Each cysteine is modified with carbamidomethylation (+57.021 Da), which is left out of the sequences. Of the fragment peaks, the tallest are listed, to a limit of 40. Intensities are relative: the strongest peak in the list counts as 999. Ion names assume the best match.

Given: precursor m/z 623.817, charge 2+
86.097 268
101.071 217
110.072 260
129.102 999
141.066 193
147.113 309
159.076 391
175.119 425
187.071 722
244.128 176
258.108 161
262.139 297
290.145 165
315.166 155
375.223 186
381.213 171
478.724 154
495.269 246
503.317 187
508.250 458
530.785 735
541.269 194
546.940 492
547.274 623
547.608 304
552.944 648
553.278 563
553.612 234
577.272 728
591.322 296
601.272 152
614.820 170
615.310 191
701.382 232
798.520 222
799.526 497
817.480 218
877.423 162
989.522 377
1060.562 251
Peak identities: 147.11 [y(1)], 262.14 [y(2)], 375.22 [y(3)], 503.32 [y(4)], 817.48 [y(7)], 989.52 [y(9)], 495.27 [y(9)^2], 1060.56 [y(10)], 530.79 [y(10)^2], 187.07 [b(2)], 258.11 [b(3)], 129.10 [y(1)-H2O], 244.13 [y(2)-H2O], 159.08 [a(2)], 315.17 [internal-SQV], 86.10 [immonium L/I], 101.07 [immonium Q]
Best hit: GEAGDSQVKIDK (0.99)
Modifications: none
Chemical formula: C51H87N15O21
Calculated mass: 1245.6201 Da
Share of listed intensity explained: 44%
Backbone bonds with an ion: 7 of 11
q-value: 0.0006
Precursor neutral mass: 1245.619 Da

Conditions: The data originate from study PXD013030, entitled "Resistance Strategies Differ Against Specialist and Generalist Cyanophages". Sample details: organism: Synechococcus; treatment: uninfected. Protease: trypsin. Instrument = Q Exactive; fragmentation = HCD.